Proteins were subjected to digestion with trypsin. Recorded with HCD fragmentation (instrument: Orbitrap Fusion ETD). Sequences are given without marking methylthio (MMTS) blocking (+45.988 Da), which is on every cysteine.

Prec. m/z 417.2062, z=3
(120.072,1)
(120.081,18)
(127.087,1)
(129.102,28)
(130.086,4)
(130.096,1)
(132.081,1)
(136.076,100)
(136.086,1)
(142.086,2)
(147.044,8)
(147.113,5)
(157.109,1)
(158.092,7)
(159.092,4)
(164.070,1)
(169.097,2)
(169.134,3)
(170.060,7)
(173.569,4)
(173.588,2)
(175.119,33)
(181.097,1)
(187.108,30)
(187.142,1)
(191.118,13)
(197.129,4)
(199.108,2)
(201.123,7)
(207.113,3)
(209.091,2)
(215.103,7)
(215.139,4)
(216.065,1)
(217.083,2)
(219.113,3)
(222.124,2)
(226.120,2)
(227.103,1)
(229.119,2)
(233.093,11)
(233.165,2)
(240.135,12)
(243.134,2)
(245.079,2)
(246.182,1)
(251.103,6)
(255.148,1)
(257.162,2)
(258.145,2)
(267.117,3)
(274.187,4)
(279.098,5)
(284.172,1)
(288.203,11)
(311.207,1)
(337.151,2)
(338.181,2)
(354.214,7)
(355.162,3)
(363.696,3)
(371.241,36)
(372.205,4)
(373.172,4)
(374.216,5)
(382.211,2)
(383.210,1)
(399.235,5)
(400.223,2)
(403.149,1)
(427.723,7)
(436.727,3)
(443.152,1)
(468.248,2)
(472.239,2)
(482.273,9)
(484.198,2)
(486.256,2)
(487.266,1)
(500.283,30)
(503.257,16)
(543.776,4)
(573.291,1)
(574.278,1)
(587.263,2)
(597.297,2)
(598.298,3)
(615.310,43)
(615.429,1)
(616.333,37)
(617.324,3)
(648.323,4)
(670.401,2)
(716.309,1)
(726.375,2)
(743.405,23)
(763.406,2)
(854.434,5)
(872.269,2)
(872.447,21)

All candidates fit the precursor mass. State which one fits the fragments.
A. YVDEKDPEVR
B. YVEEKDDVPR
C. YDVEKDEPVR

C

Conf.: 99%
Annotated peaks:
Imm-Y	136.076
y1-H2O	157.109
y1-NH3	158.092
internal PV-CO	169.134
y1	175.119
internal DV-CO	187.108
internal PV	197.129
internal EP-CO	199.108
internal VE-CO	201.123
internal EP-H2O	209.091
internal DV	215.103
internal EP	227.103
internal VE	229.119
internal EK-H2O	240.135
a2	251.103
y2-NH3	257.162
internal EK	258.145
y2	274.187
b2	279.098
y3-NH3	354.214
internal EKD-H2O	355.162
y6-NH3²⁺	363.696
y3	371.241
y6²⁺	372.205
internal EKD	373.172
y7-H2O²⁺	427.723
y7²⁺	436.727
internal DVEK	472.239
y4-H2O	482.273
y4	500.283
y9²⁺	543.776
y5-H2O	597.297
y5	615.310
y6-NH3	726.375
y6	743.405
y7-H2O	854.434
y7	872.447